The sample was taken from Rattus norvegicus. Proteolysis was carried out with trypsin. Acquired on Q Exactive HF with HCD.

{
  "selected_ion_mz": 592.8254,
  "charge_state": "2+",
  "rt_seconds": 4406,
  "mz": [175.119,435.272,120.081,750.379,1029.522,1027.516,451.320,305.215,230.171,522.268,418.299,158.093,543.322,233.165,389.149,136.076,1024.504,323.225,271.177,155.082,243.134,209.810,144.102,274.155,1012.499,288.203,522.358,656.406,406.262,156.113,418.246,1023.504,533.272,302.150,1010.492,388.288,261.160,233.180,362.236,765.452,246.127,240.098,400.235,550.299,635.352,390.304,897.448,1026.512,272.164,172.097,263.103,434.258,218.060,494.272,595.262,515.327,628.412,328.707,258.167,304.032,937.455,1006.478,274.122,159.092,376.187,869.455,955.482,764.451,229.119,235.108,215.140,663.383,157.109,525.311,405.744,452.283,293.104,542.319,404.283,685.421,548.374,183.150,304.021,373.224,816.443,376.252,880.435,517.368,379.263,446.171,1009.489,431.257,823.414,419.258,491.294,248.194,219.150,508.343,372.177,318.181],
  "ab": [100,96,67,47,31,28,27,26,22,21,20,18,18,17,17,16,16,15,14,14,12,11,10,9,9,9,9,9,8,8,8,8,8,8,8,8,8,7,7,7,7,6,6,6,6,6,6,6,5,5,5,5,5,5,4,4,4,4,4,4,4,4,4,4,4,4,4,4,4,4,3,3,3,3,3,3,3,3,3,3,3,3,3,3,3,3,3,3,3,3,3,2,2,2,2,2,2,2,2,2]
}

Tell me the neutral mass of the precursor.
1183.636 Da; that is (m/z − 1.00728) times 2.

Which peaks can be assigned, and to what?
175.119 (y1 +R), 288.203 (y2 +L), 435.272 (y3 +F), 550.299 (y4 +D), 663.383 (y5 +L), 823.414 (y6 +C[Carbamidomethyl]), 362.236 (b1 +[TMTpro]-G), 522.268 (b2 +C[Carbamidomethyl]), 635.352 (b3 +L), 750.379 (b4 +D), 897.448 (b5 +F), 157.109 (y1-H2O), 158.093 (y1-NH3), 271.177 (y2-NH3), 418.246 (y3-NH3), 533.272 (y4-NH3), 494.272 (a2), 869.455 (a5), 229.119 (LD internal), 233.165 (FL-CO internal), 235.108 (DF-CO internal), 246.127 (C[Carbamidomethyl]L-CO internal), 261.160 (FL internal), 263.103 (DF internal), 274.122 (C[Carbamidomethyl]L internal), 376.187 (LDF internal), 389.149 (C[Carbamidomethyl]LD internal), 120.081 (imm F), 305.215 (cleaved tag)

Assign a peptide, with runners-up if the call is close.
* [TMTpro]-GC[Carbamidomethyl]LDFLR [0.99]

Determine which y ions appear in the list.
y1, y2, y3, y4, y5 and y6.

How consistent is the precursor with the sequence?
With a calculated m/z of 592.8245, the error comes to +1.5 ppm.